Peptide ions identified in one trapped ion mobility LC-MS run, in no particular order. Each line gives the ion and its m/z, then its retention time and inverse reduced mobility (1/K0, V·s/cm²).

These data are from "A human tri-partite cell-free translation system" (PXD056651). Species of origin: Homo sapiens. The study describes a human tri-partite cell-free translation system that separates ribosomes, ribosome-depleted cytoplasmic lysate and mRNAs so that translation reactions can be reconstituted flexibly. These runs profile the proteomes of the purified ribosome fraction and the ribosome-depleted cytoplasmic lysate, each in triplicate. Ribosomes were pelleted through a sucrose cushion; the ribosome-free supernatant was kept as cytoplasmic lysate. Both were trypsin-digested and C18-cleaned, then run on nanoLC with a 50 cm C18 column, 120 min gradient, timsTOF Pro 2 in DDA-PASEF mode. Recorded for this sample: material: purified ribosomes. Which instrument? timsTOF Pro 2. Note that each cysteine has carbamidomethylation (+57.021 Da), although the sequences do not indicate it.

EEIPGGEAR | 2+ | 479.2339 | 20.1 min | 0.790
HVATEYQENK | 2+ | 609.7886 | 9.5 min | 0.885
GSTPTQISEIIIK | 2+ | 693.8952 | 72.5 min | 0.985
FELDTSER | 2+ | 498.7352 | 38.4 min | 0.825
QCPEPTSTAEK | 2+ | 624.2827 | 12.4 min | 0.888
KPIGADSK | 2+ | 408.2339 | 7.3 min | 0.775
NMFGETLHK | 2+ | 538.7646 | 34.6 min | 0.877
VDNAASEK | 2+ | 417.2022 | 6.9 min | 0.742
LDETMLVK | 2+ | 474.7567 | 49.5 min | 0.806
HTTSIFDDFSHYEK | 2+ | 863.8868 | 61.1 min | 1.097
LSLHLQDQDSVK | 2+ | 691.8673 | 44.1 min | 0.992
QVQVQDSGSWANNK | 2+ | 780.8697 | 33.2 min | 0.997
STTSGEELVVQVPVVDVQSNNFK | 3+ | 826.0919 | 90.3 min | 0.954
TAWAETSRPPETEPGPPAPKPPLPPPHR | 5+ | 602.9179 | 54.5 min | 0.921
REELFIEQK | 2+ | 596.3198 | 36.9 min | 0.915
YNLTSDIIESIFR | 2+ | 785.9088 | 104.8 min | 1.033